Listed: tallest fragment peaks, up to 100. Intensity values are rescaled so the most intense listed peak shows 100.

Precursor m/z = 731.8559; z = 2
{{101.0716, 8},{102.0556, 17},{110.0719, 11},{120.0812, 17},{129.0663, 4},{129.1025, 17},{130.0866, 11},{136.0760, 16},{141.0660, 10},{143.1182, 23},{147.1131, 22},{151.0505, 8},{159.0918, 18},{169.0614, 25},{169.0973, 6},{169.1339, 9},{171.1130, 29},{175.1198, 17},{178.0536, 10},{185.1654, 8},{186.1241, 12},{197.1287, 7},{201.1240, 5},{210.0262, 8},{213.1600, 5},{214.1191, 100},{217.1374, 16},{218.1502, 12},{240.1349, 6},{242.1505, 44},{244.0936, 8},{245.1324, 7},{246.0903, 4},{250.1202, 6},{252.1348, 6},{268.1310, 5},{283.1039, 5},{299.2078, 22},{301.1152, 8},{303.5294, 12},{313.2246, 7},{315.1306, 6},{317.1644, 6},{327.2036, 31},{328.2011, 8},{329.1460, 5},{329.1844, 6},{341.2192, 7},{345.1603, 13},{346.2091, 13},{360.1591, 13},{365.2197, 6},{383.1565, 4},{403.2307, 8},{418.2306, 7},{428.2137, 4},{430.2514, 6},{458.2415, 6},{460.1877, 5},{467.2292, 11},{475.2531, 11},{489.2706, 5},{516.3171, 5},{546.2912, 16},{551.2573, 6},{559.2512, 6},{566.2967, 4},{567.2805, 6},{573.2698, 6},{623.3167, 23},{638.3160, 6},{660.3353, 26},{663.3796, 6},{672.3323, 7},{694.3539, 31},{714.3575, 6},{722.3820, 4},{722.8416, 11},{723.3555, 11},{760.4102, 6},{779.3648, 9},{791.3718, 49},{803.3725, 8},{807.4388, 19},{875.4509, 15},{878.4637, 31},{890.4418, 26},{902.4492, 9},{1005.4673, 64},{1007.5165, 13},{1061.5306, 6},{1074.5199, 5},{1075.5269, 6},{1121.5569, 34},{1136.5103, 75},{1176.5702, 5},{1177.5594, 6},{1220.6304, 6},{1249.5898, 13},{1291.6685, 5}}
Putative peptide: GGVIMDVMNAEQAK
Estimated confidence: very strong, 99%
Modifications: none
Formula: C60H103N17O21S2
Theoretical neutral mass: 1461.6956 Da
Backbone bonds with an ion: 11 of 13
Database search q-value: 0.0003
Protein: Pyridoxal 5'-phosphate synthase subunit PdxS (pdxS, A0ABT6TR61)
Residues: 18-31
Observed mass: 1461.697 Da
Residues the ladder does not order: G1-V3
Fragment assignments:
214.12,b3
1136.51,y10
1005.47,y9
791.37,y7
327.20,b4
890.44,y8
660.34,y6
147.11,y1
299.21,a4
102.06,imm(E)
129.10,y1-18
546.29,y5
345.16,internal VMN
360.16,internal IMD
346.21,y3
1249.59,y11
218.15,y2
186.12,a3
475.25,y4
130.09,y1-17
803.37,b8
328.20,y3-18
101.07,imm(Q)
672.33,b7
430.25,a5
315.13,internal NAE
573.27,b6
458.24,b5
329.18,y3-17
329.15,internal AEQ
201.12,y2-17
460.19,internal DVMN

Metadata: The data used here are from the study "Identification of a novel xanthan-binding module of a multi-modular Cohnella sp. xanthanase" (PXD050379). The sample analysed here came from Cohnella sp. Recorded for this sample: strain: 56 VKM B-36720; genome: JAZDQE000000000; material: culture supernatant (secretome); extract: in-gel tryptic digest. Digestion: trypsin. For these measurements the instrument was Q Exactive HF and fragmentation was done by HCD.